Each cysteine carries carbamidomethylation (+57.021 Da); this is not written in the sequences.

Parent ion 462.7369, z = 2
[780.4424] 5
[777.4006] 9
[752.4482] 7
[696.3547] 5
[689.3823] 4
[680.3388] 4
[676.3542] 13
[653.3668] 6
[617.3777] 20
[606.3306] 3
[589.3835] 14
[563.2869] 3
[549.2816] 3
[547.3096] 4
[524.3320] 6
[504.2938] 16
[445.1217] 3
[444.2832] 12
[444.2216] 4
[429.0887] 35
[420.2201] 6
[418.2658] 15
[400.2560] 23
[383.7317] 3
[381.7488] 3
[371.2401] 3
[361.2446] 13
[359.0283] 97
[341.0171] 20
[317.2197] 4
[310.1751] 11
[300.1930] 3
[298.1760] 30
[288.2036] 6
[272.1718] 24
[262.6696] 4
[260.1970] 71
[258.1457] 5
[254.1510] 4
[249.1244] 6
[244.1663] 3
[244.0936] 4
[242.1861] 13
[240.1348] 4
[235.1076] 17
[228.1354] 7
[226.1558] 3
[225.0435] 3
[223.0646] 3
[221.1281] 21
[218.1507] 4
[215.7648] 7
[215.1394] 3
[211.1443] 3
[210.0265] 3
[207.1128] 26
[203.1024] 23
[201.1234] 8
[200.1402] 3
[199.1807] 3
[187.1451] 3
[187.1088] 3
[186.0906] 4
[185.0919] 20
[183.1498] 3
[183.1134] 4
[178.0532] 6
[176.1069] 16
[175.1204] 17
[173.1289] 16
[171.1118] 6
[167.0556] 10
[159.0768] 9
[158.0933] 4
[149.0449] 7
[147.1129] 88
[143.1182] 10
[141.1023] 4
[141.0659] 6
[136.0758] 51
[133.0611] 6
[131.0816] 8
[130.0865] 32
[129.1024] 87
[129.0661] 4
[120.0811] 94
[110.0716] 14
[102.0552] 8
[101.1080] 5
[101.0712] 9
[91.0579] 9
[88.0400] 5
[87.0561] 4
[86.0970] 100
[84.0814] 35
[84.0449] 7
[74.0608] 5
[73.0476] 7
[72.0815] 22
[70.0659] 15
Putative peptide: FTEETGIK
Assignment confidence: 99%
Chemical formula: C41H65N9O15
Calculated mass: 923.4600 Da
Share of listed intensity explained: 45%
Cleavages seen: 7 of 7
Peak annotations:
74.0608	Imm-T
84.0449	Imm-E-H2O
84.0814	Imm-K-NH3
86.0970	Imm-L/I
101.1080	Imm-K
102.0552	Imm-E
120.0811	Imm-F
129.1024	y1-H2O
130.0865	y1-NH3
147.1129	y1
201.1234	y4-NH3(2+)
221.1281	a2
242.1861	y2-H2O
249.1244	b2
260.1970	y2
300.1930	y3-NH3
317.2197	y3
400.2560	y4-H2O
418.2658	y4
547.3096	y5
676.3542	y6
777.4006	y7

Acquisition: Peptides were produced with trypsin as the protease. Data were collected with HCD fragmentation on Q Exactive HF-X.